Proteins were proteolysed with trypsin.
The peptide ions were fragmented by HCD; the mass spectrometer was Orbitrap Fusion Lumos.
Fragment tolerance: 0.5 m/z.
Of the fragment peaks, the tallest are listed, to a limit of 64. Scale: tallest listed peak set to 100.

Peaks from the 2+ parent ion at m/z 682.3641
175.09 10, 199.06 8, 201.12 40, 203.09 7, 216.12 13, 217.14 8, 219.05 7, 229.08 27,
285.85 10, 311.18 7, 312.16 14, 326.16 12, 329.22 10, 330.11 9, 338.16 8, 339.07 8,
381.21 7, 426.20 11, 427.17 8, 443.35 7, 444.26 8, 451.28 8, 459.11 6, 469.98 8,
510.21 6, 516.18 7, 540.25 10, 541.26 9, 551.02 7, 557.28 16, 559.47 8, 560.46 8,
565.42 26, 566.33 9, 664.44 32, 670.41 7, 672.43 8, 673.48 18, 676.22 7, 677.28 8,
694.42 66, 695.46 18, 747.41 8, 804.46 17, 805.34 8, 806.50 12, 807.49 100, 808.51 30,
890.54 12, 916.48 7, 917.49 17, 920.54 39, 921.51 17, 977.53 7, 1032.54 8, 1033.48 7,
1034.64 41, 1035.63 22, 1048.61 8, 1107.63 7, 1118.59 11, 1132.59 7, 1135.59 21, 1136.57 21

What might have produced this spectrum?
DLTNLLENIYR (prob. 99%)

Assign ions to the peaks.
175.09 = y(1); 201.12 = a(2); 229.08 = b(2); 312.16 = b(3)-H2O; 338.16 = y(2); 426.20 = b(4)-H2O; 444.26 = b(4); 451.28 = y(3); 540.25 = b(5)-NH3; 557.28 = b(5); 559.47 = y(9)-H2O^2; 565.42 = y(4); 566.33 = y(4) 13C; 670.41 = b(6); 673.48 = p-H2O^2; 694.42 = y(5); 695.46 = y(5) 13C; 807.49 = y(6); 808.51 = y(6) 13C; 920.54 = y(7); 921.51 = y(7) 13C; 1034.64 = y(8); 1035.63 = y(8) 13C; 1118.59 = y(9)-NH3; 1135.59 = y(9)